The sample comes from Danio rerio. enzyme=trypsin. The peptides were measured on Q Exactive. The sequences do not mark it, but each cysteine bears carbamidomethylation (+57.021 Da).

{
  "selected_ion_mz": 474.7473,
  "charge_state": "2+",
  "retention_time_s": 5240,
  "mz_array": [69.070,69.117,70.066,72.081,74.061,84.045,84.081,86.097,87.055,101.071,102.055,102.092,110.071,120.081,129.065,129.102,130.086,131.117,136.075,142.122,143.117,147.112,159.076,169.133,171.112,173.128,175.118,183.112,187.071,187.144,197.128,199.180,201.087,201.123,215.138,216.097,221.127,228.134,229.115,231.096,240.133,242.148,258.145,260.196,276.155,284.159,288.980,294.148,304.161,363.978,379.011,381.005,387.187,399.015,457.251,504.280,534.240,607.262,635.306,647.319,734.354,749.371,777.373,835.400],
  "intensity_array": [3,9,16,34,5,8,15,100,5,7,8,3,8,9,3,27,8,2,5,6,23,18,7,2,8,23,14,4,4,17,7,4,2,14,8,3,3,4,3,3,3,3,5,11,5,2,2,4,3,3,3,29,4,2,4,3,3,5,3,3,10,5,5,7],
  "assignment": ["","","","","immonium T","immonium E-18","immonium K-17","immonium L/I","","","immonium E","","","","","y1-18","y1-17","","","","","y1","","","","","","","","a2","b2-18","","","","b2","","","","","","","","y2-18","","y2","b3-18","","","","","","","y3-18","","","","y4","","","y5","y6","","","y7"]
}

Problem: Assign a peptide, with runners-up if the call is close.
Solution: ITSLEEEK
Posterior probability: 99%
Also possible: none close